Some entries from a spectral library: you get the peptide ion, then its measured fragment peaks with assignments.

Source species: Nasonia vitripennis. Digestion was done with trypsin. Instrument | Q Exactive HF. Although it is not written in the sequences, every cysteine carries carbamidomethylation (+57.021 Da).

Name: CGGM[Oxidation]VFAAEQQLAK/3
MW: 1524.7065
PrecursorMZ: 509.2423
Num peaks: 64
110.07 21
120.08 100 imm(F)
129.10 61 y(1)-H2O
130.09 15 y(1)-NH3
136.08 19
143.12 16
147.11 28 y(1)
171.11 7
173.09 9
173.13 21
175.12 24
183.11 12
183.15 7
185.16 39
199.18 20
200.14 11 y(2)-H2O
201.09 10
201.12 24 y(2)-NH3
213.16 17
215.10 6
215.14 6
218.06 11 b(2)
218.15 14 y(2)
226.12 8
227.18 11
244.16 8
247.10 8
254.15 8
275.08 6 b(3)
284.17 11
288.20 9
331.23 6 y(3)
341.22 8
343.68 6
422.11 21 b(4)
457.19 9 b(5)-CH4SO
459.29 6 y(4)
460.27 15
493.18 11
503.30 18
504.29 7
521.18 25 b(5)
570.32 6 y(5)-NH3
587.35 12 y(5)
597.36 7
616.38 22
643.42 8
663.42 13
668.24 6
673.37 10
716.39 12 y(6)
726.43 11
727.42 7
745.42 15
775.46 9
787.43 18 y(7)
790.49 14
804.41 31
816.46 27
818.45 6
858.47 21 y(8)
903.49 23
917.49 6
919.53 9
Certainty: 99%

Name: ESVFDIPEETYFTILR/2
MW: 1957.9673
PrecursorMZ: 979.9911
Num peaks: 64
136.08 4 imm(Y)
159.09 2
175.12 4 y(1)
187.11 2 int SV
197.13 2
199.07 6 b(2)-H2O
199.18 2 int IL-CO
201.12 2 int DI-CO
217.08 3 b(2)
223.11 1
227.10 1 int PE
227.17 2 int IL
229.12 2 int DI
237.12 2
243.13 3
244.16 1
249.16 2
252.13 2
263.10 6 int FD
270.15 2
280.13 4
288.20 2 y(2)
298.14 11 b(3)-H2O
316.15 6 b(3)
330.17 2
358.16 2
362.17 10 int VFD
376.19 2 int FDI
417.21 2
427.18 3
431.19 4
445.21 5 b(4)-H2O
449.20 3 int SVFD
463.22 2 b(4)
502.33 1 y(4)
505.23 2
526.25 3
532.23 2
542.22 2
544.28 3
560.23 7 b(5)-H2O
574.25 2
578.24 8 b(5)
634.83 4 y(10)^2
645.32 2
646.32 3
649.40 2 y(5)
663.33 2 a(6)
673.32 3 b(6)-H2O
691.34 2 b(6)
812.48 2
913.51 5 y(7)
973.51 1
1042.56 4 y(8)
1171.60 3 y(9)
1232.64 2
1250.64 2 y(10)-H2O
1251.63 3 y(10)-NH3
1268.65 100 y(10)
1289.64 2
1381.73 9 y(11)
1402.68 1
1496.77 8 y(12)
1643.83 5 y(13)
Certainty: 99%